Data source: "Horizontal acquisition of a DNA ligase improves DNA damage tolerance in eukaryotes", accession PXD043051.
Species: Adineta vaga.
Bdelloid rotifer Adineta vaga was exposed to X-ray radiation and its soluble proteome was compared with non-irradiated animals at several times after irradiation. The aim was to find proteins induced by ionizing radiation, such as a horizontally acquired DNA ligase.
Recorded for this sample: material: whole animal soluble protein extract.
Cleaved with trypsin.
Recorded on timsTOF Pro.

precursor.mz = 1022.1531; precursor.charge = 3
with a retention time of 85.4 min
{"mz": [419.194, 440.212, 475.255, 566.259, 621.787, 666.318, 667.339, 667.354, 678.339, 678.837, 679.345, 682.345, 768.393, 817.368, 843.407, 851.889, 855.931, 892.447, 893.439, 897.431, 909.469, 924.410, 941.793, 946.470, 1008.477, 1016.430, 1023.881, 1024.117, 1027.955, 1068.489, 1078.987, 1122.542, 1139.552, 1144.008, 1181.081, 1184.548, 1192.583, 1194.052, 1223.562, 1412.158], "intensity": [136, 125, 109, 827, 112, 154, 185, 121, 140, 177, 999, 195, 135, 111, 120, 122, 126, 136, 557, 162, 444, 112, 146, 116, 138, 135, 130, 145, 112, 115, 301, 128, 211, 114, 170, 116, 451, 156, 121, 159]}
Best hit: EIPDNINITETSNSTNEGLEDVIFDER (90%)
Calculated mass: 3063.4156 Da
Matched intensity: 57%
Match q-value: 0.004
Precursor neutral mass: 3063.437 Da
Cleavage: one end was not made by the enzyme
Stretches of unproven order: E1-I6, N7-I8, T11-E17, G18-E20, D21-V22, D25-R27
Fragment assignments: y3 419.19, internal-IPDN 440.21, internal-DVIF 475.26, y4 566.26, internal-PDNINI 667.34, y5 679.35, b6 682.35, b8-NH3 892.45, y7 893.44, b8 909.47, y18++ 1027.96, b10-NH3 1122.54, b10 1139.55, y10 1192.58, b11-NH3 1223.56